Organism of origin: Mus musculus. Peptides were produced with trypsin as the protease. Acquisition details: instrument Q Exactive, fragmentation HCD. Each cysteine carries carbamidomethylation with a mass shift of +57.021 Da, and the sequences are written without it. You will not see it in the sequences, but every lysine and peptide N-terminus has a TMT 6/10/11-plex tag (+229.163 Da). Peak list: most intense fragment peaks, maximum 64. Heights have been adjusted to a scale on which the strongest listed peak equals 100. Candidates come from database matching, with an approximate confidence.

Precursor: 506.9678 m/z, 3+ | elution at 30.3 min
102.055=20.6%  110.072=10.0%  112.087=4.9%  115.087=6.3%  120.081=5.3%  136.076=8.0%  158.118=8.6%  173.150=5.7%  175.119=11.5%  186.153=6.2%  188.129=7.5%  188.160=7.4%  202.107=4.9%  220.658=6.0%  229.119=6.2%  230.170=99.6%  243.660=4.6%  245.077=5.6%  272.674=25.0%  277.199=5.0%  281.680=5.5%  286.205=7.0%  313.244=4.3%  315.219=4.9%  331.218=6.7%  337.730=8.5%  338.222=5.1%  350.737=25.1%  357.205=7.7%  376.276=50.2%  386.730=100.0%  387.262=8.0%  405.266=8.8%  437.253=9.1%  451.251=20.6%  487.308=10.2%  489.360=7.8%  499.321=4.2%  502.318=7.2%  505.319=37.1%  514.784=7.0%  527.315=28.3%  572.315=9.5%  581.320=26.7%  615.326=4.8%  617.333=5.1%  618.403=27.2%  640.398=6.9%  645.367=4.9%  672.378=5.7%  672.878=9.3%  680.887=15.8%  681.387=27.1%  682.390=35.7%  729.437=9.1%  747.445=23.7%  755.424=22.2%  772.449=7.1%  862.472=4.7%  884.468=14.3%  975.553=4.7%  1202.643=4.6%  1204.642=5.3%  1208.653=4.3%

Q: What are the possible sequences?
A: TGRLDELEK - very high

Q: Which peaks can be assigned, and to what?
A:
  386.730 b5++
  230.170 intact tag
  376.276 y1
  505.319 y2
  527.315 b3-NH3
  618.403 y3
  272.674 b3++
  747.445 y4
  755.424 b5-NH3
  102.055 imm(E)
  451.251 b6++
  884.468 b6-NH3
  487.308 y2-H2O
  572.315 b8++
  729.437 y4-H2O
  772.449 b5
  640.398 b4-NH3
  331.218 b1
  229.119 int(LD)
  245.077 int(DE)
  112.087 imm(R-NH3)
  975.553 y6
  862.472 y5